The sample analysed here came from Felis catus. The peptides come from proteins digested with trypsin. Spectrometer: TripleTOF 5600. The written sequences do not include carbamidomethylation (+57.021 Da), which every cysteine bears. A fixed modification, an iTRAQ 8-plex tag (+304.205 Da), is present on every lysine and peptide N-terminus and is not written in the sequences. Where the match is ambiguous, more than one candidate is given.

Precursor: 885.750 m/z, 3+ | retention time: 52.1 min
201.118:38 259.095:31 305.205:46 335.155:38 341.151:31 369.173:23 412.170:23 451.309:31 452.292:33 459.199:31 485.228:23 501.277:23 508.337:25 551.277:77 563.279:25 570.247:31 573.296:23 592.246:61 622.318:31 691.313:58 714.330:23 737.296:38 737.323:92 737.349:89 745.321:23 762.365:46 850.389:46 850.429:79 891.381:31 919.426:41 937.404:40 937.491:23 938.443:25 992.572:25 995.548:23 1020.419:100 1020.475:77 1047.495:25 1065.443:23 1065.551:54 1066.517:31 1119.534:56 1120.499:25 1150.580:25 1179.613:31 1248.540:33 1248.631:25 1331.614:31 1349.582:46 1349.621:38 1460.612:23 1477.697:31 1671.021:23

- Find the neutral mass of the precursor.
  First m/z − 1.00728, then × 3: 2654.228 Da.

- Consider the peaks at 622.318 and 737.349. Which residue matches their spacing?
  The interval measures 115.031 and matches aspartate (D), residue mass 115.027.

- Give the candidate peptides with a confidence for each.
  {"MDADLSQLQTEVEEAVQECR": "99%"}

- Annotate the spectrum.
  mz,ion
335.16,y2
592.25,y4
691.31,y5
762.37,y6
891.38,y7
1020.42,y8
1248.54,y10
1349.58,y11
551.28,b2
622.32,b3
737.35,b4
850.43,b5
745.32,y6-NH3
1331.61,y11-H2O
1460.61,y12-NH3
919.43,b6-H2O
1047.50,b7-H2O

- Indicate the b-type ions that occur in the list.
  b2, b3, b4 and b5.

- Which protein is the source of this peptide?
  Myosin-7 (MYH7, A0ABI7YM36), residues 1730 to 1749 (other genes whose proteins hold it: 1).